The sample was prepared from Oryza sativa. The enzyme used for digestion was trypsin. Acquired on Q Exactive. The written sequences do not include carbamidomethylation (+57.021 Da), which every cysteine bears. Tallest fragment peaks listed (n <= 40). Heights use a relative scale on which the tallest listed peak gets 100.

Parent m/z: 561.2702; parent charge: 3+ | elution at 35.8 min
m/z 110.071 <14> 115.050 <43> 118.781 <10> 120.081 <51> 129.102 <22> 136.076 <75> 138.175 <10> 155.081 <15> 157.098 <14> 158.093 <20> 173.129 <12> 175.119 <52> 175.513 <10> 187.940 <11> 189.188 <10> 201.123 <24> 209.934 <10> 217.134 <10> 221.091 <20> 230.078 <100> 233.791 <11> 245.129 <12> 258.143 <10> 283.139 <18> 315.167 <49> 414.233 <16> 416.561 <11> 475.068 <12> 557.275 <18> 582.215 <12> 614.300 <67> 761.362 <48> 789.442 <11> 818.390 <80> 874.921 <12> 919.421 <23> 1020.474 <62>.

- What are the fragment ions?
  - 110.071: imm H
- 115.050: b2
- 120.081: imm F
- 129.102: int. GV-CO
- 136.076: imm Y
- 157.098: int. GV
- 158.093: y1-NH3
- 173.129: int. VT-CO
- 175.119: y1
- 201.123: int. VT
- 221.091: int. YG
- 230.078: b3
- 258.143: int. GVT
- 557.275: y5
- 614.300: y6
- 761.362: y7
- 818.390: y8
- 919.421: y9
- 1020.474: y10

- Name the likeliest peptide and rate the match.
  GGDIYGVTTGFGGTSHR
Confidence: 99%

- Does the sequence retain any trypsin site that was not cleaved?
  It has none.

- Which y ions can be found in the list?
  y1, y5, y6, y7, y8, y9 and y10.

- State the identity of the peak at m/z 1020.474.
  The m/z 1020.474 peak is y10, meaning the last 10 residues (TTGFGGTSHR), charge 1+.

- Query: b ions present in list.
  b2 and b3.